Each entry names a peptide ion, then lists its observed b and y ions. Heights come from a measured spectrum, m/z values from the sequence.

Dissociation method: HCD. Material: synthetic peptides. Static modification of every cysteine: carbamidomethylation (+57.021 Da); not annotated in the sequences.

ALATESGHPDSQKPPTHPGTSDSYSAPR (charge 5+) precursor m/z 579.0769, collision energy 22
175.12 2 <y1>
185.13 93 <b2>
215.62 10 <y4 2+>
256.17 16 <b3>
272.17 21 <y2>
297.16 14 <y5 2+>
340.67 4 <y6 2+>
343.21 24 <y3>
357.21 6 <b4>
430.24 100 <y4>
523.91 9 <y15 3+>
569.26 36 <y11 2+>
573.29 19 <b6>
593.30 18 <y5>
597.77 4 <b12 2+>
609.30 5 <y17 3+>
638.31 12 <y18 3+>
676.65 9 <y19 3+>
680.34 10 <y6>
709.00 9 <y20 3+>
738.01 12 <b22 3+>
767.02 61 <b23 3+>
767.37 62 <b8>
773.70 6 <y22 3+>
785.37 18 <y15 2+>
802.71 11 <y23 3+>
821.38 6 <b24 3+>
845.72 13 <y24 3+>
913.45 4 <y17 2+>

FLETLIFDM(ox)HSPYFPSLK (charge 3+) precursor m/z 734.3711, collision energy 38
147.11 28 <y1>
260.20 19 <y2>
261.16 62 <b2>
347.23 14 <y3>
390.20 8 <b3>
444.28 100 <y4>
491.25 8 <b4>
591.35 19 <y5>
604.33 4 <b5>
669.31 6 <y11 2+>
742.85 6 <y12 2+>
799.39 5 <y13 2+>
851.47 45 <y7>
938.50 28 <y8>
1075.56 11 <y9>

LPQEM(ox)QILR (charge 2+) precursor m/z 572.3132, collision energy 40
175.12 100 <y1>
211.14 35 <b2>
288.20 34 <y2>
339.20 8 <b3>
401.29 14 <y3>
467.24 5 <y7 2+>
515.77 36 <y8 2+>
529.35 21 <y4>
676.38 11 <y5>
805.42 34 <y6>
933.48 30 <y7>
1030.54 6 <y8>

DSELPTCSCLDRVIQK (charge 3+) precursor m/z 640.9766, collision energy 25
147.11 9 <y1>
203.07 6 <b2>
275.17 1 <y2>
332.11 22 <b3>
445.19 6 <b4>
559.80 1 <y9 2+>
639.82 2 <y10 2+>
643.42 1 <y5>
738.87 100 <y12 2+>
795.41 18 <y13 2+>
859.93 9 <y14 2+>

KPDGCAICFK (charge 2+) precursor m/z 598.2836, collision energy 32
147.11 53 <y1>
226.15 44 <b2>
294.18 45 <y2>
315.14 3 <b6 2+>
341.18 27 <b3>
454.21 68 <y3>
525.23 5 <b9 2+>
534.24 90 <y9 2+>
558.23 4 <b5>
567.30 18 <y4>
629.27 19 <b6>
638.33 12 <y5>
742.36 37 <b7>
855.39 52 <y7>
902.39 29 <b8>
970.41 68 <y8>
1049.45 18 <b9>
1067.46 100 <y9>

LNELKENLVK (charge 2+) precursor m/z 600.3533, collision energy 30
147.11 72 <y1>
228.13 61 <b2>
246.18 25 <y2>
357.18 68 <b3>
359.27 5 <y3>
421.22 6 <b7 2+>
422.27 6 <y7 2+>
470.26 11 <b4>
473.31 15 <y4>
486.79 18 <y8 2+>
543.81 100 <y9 2+>
598.36 7 <b5>
602.35 43 <y5>
727.40 14 <b6>
730.45 56 <y6>
841.44 22 <b7>
843.53 56 <y7>
972.57 49 <y8>
1053.59 18 <b9>
1086.62 16 <y9>

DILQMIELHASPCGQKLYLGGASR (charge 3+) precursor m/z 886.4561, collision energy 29
175.12 9 <y1>
229.12 100 <b2>
262.15 3 <y2>
333.19 2 <y3>
342.20 49 <b3>
390.21 6 <y4>
447.23 33 <y5>
470.26 40 <b4>
482.78 9 <y9 2+>
546.81 3 <y10 2+>
560.32 29 <y6>
575.32 5 <y11 2+>
601.30 33 <b5>
655.34 7 <y12 2+>
703.86 57 <y13 2+>
714.39 13 <b6>
723.38 55 <y7>
747.38 42 <y14 2+>
782.90 39 <y15 2+>
836.46 47 <y8>
843.43 19 <b7>
851.43 94 <y16 2+>
907.97 52 <y17 2+>
911.45 4 <b16 2+>
956.51 6 <b8>
964.56 19 <y9>
967.99 6 <b17 2+>
972.49 73 <y18 2+>
1029.03 68 <y19 2+>
1049.53 4 <b18 2+>
1092.62 4 <y10>
1093.57 11 <b9>
1094.55 78 <y20 2+>
1149.64 13 <y11>
1158.58 45 <y21 2+>
1164.61 10 <b10>
1198.61 7 <b22 2+>
1215.12 26 <y22 2+>
1251.64 14 <b11>
1309.67 3 <y12>
1406.72 34 <y13>
1493.75 23 <y14>
1508.72 2 <b13>
1564.79 13 <y15>
1701.85 5 <y16>

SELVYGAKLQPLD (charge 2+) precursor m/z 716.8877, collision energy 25
134.04 1 <y1>
217.08 40 <b2>
247.13 4 <y2>
330.17 100 <b3>
344.18 92 <y3>
429.23 44 <b4>
472.24 5 <y4>
481.27 1 <b9 2+>
502.77 2 <y9 2+>
545.30 6 <b10 2+>
552.31 1 <y10 2+>
585.32 2 <y5>
592.30 10 <b5>
593.83 12 <b11 2+>
608.85 2 <y11 2+>
649.32 2 <b6>
713.42 9 <y6>
720.36 6 <b7>
784.46 7 <y7>
841.48 45 <y8>
848.45 1 <b8>
961.54 6 <b9>
1004.54 77 <y9>
1089.59 52 <b10>
1103.61 17 <y10>
1216.69 3 <y11>

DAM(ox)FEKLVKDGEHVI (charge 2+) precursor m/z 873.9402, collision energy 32
187.07 18 <b2>
334.11 70 <b3>
368.23 45 <y3>
481.18 19 <b4>
554.29 24 <y5>
669.32 31 <y6>
758.86 100 <b13 2+>
780.91 21 <y13 2+>
797.42 50 <y7>
808.39 90 <b14 2+>
816.43 24 <y14 2+>
851.40 23 <b7>
896.48 40 <y8>
950.47 22 <b8>
1009.57 44 <y9>
1137.66 26 <y10>

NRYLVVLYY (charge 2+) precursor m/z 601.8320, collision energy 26
182.08 16 <y1>
271.15 1 <b2>
323.69 1 <b5 2+>
345.14 47 <y2>
373.22 10 <b6 2+>
429.76 12 <b7 2+>
434.21 1 <b3>
458.23 4 <y3>
511.30 3 <b8 2+>
547.30 3 <b4>
557.30 1 <y4>
646.37 17 <b5>
656.37 1 <y5>
745.44 51 <b6>
858.52 100 <b7>
1021.58 21 <b8>

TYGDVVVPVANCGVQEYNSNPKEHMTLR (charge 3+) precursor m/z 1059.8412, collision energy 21
175.12 5 <y1>
437.17 9 <b4>
536.24 10 <b5>
635.30 25 <b6>
734.37 38 <b7>
1089.00 6 <y18 2+>
1222.58 100 <y21 2+>
1272.11 23 <y22 2+>
1321.64 17 <y23 2+>
1371.18 5 <y24 2+>

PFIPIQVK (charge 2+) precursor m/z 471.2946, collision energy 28
147.11 11 <y1>
244.17 10 <y4 2+>
245.13 93 <b2>
246.18 4 <y2>
358.21 25 <b3>
374.24 8 <y3>
584.38 100 <y5>
697.46 41 <y6>
844.53 26 <y7>

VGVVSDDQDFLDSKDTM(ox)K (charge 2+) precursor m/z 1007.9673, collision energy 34
147.11 9 <y1>
157.10 15 <b2>
256.17 100 <b3>
294.15 9 <y2>
355.23 5 <b4>
395.20 16 <y3>
510.22 16 <y4>
638.32 9 <y5>
672.31 9 <y11 2+>
672.32 9 <b7>
725.35 30 <y6>
830.85 7 <y14 2+>
840.38 21 <y7>
880.39 7 <y15 2+>
915.41 6 <b9>
953.46 20 <y8>
1100.53 14 <y9>
1215.56 11 <y10>
1343.61 5 <y11>
1458.64 10 <y12>
1660.70 18 <y14>
1721.79 4 <b16>